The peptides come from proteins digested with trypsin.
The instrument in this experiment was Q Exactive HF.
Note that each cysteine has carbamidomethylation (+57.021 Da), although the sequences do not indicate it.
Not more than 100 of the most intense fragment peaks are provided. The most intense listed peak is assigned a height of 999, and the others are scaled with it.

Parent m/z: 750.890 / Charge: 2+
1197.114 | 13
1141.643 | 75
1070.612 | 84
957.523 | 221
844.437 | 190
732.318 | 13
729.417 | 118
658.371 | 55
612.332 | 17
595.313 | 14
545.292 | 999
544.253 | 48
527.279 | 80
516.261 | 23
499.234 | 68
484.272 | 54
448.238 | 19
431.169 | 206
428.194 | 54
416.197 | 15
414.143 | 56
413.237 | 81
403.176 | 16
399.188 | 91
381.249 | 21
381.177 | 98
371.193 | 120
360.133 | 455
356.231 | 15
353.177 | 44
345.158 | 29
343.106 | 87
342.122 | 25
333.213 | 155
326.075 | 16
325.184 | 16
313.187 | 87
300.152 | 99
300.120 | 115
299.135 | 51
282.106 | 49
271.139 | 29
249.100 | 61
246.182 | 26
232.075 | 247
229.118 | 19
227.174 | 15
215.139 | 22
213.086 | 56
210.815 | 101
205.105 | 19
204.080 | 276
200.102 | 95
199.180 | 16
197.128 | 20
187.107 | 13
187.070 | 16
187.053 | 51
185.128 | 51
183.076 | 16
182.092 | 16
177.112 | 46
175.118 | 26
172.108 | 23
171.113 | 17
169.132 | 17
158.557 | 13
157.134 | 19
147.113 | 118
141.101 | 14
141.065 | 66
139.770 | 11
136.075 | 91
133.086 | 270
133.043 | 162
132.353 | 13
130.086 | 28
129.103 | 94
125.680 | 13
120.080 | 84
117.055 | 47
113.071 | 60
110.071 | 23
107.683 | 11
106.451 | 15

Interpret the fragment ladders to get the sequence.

Neutral precursor mass: 1499.765 Da, from m/z 750.890 at charge 2+.

y ladder as read from the C-terminus, with water plus a proton (19.018) as the base:
y1 147.113: +128.095 = K
y2 246.182: +99.069 = V
y3 333.213: +87.031 = S
y4 448.238: +115.025 = D
y5 545.292: +97.054 = P
y6 658.371: +113.079 = L/I
y7 729.417: +71.046 = A
y8 844.437: +115.020 = D
y9 957.523: +113.086 = L/I
y10 1070.612: +113.089 = L/I
y11 1141.643: +71.031 = A
End of the y ladder to MH+: 359.13 = a stretch that the mass alone does not identify

Series: b; read from: N-terminus; start: a proton (1.007):
b2 232.075: +231.068 = a gap that could be A + C(+57.02)
b3 360.133: +128.058 = Q
b4 431.169: +71.036 = A
b5 544.253: +113.084 = L/I

That gives [231.068 Da]QALLDALPDSVK; these steps do not settle the rest. Each L may be isoleucine.

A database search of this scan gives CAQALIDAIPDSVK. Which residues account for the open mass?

231.068: C(cam)A, 231.068 by calculation
Its calculated mass is 1499.765 Da, and the precursor gives 1499.765.

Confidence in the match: secure
Fragment annotation:
m/z 129.103: y1-H2O
m/z 130.086: y1-NH3
m/z 133.043: a1
m/z 147.113: y1
m/z 157.134: int(AL-CO)
m/z 172.108: int(AQ-CO)
m/z 185.128: int(AL)
m/z 187.070: int(DA)
m/z 187.107: int(SV)
m/z 199.180: int(LI-CO)
m/z 200.102: int(AQ)
m/z 204.080: a2
m/z 213.086: int(PD)
m/z 227.174: int(LI)
m/z 229.118: int(ID)
m/z 232.075: b2
m/z 246.182: y2
m/z 271.139: int(AQA)
m/z 282.106: int(PDS-H2O)
m/z 300.120: int(PDS)
m/z 300.152: int(IDA)
m/z 313.187: int(QAL)
m/z 333.213: y3
m/z 342.122: b3-H2O
m/z 343.106: b3-NH3
m/z 360.133: b3
m/z 399.188: int(PDSV)
m/z 403.176: a4
m/z 413.237: int(ALID)
m/z 414.143: b4-NH3
m/z 431.169: b4
m/z 448.238: y4
m/z 516.261: a5
m/z 527.279: y5-H2O
m/z 544.253: b5
m/z 545.292: y5
m/z 658.371: y6
m/z 729.417: y7
m/z 844.437: y8
m/z 957.523: y9
m/z 1070.612: y10
m/z 1141.643: y11